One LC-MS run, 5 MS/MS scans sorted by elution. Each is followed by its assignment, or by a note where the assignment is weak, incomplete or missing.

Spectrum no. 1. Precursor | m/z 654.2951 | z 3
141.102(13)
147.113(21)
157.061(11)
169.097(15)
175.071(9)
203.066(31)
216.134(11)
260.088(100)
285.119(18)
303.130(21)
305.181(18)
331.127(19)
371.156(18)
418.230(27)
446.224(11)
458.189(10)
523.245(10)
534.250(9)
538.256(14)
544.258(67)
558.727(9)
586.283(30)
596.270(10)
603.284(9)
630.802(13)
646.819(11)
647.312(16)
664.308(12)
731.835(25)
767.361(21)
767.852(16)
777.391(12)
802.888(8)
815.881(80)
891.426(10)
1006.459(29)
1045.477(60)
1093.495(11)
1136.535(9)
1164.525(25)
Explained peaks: 260.088: b3, 815.881: y17++, 1045.477: y11, 203.066: b2, 586.283: int PASDSK, 418.230: y4, 731.835: y15++, 147.113: y1, 303.130: a4, 767.361: y16++, 331.127: b4, 371.156: int PASD, 169.097: int AP, 630.802: y13++, 141.102: int AP-CO, 216.134: y2-H2O, 458.189: int PASDS, 523.245: y11++, 175.071: a2
Plausible peptides:
  SDGAPASDSKPGSS(+27.99)EAAPSSK	15%
  SDGAPASDSKPGS(+27.99)SEAAPSSK	15%
  SDGAPASDSKPGSSEAAPS(+27.99)SK	5%
These differ only in where the modification sits.

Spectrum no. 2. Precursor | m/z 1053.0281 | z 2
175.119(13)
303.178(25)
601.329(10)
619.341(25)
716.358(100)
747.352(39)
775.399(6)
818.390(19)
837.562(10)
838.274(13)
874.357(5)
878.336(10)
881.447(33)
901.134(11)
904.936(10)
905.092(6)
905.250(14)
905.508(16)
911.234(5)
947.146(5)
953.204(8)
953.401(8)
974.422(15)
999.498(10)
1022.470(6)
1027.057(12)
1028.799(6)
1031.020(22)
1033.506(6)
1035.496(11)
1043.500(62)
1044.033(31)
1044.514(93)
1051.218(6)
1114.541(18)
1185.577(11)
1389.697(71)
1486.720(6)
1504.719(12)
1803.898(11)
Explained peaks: 716.358: b6, 1044.514: parent-NH3++, 1389.697: y12, 881.447: y15++, 1044.033: parent-H2O++, 303.178: y2, 175.119: y1, 1504.719: y13, 601.329: b5, 775.399: y6, 1486.720: y13-H2O
Plausible peptides:
  TIETRN(+0.98)GEVVTESQKEQR	85%
Calculated monoisotopic mass: 2104.0396 Da; Order not fixed by the main ion series: T1-E3, T4-R5, G7-E12, S13-E16

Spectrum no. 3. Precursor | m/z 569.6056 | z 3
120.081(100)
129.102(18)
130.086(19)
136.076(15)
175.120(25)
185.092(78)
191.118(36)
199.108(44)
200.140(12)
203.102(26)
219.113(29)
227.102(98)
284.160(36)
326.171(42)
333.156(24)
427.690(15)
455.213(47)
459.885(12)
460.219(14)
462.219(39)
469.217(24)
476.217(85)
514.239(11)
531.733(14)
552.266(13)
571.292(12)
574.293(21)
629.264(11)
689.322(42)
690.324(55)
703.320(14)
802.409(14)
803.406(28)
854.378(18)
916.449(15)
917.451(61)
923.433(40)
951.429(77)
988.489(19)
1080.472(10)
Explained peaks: 476.217: y8++, 185.092: b2-H2O, 951.429: y8, 455.213: int PEVE, 326.171: int VPE, 284.160: b3-H2O, 203.102: b2, 175.120: y1, 469.217: y12+++, 854.378: y7, 427.690: y7++, 531.733: y9-H2O++, 703.320: y12++, 552.266: int PEVEP, 629.264: y5, 514.239: y4, 1080.472: y9
Plausible peptides:
  TTVPEVEPPQDS(+27.99)HSR	45%
  TTVPEVEPPQDSHS(+27.99)R	45%
These differ only in where the modification sits.

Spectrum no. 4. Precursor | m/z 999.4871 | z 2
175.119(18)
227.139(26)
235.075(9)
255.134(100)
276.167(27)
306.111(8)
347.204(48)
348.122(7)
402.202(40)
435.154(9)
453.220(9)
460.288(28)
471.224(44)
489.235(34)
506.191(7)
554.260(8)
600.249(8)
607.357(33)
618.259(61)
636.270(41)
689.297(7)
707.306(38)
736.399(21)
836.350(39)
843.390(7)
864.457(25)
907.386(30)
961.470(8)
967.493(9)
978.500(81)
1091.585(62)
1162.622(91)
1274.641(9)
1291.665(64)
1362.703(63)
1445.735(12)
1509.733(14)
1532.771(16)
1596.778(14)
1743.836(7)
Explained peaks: 255.134: b2, 1162.622: y10, 978.500: y8, 1291.665: y11, 1362.703: y12, 1091.585: y9, 618.259: b5-H2O, 347.204: y3, 471.224: b4-H2O, 636.270: b5, 402.202: b3, 836.350: b7, 707.306: b6, 489.235: b4, 607.357: y5, 907.386: b8, 460.288: y4, 276.167: y2, 227.139: a2, 864.457: y7, 736.399: y6, 175.119: y1, 1532.771: y14-CH4SO, 1596.778: y14, 1509.733: y13, 1445.735: y13-CH4SO, 1274.641: y11-NH3, 967.493: parent-CH4SO++, 435.154: int SM(+15.99)AE, 235.075: int SM(+15.99), 306.111: int SM(+15.99)A, 961.470: y8-NH3, 843.390: b8-CH4SO, 348.122: int M(+15.99)AE, 689.297: b6-H2O, 1743.836: y15
Plausible peptides:
  (+26.02)-LDFSM(+15.99)AEALNQEFLATR	90%
Calculated monoisotopic mass: 1996.9564 Da; Order not fixed by the main ion series: L1-D2

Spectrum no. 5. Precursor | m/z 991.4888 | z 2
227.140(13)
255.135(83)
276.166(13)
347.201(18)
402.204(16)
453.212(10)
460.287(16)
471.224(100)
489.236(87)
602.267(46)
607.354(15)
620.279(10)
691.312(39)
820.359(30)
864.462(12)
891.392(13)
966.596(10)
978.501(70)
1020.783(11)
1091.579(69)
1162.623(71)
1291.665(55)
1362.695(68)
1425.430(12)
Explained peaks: 471.224: b4-H2O, 489.236: b4, 255.135: b2, 1162.623: y10, 978.501: y8, 1091.579: y9, 1362.695: y12, 1291.665: y11, 602.267: b5-H2O, 691.312: b6, 820.359: b7, 347.201: y3, 402.204: b3, 460.287: y4, 607.354: y5, 276.166: y2, 227.140: a2, 891.392: b8, 864.462: y7, 620.279: b5
Plausible peptides:
  (+26.02)-LDFSMAEALNQEFLATR	90%
Calculated monoisotopic mass: 1980.9615 Da; Order not fixed by the main ion series: L1-D2, Q11-E12, T16-R17

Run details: The study's record names Homo sapiens and Mus musculus. The study maps the composition of the excitatory synapse by proteomics of postsynaptic density (PSD) preparations from human iPSC-derived induced neurons and third-trimester fetal human cortex. It also maps the interactors of the neurodevelopmental disorder proteins CUL3 and DDX3X by immunoprecipitation from adult mouse cortex, with IgG as control. The sample: strain: hiPSC-derived induced neurons; material: induced neurons; time: 3 weeks; extract: postsynaptic density fraction. The protease here was trypsin. Spectra were acquired by HCD fragmentation; the instrument was Q Exactive.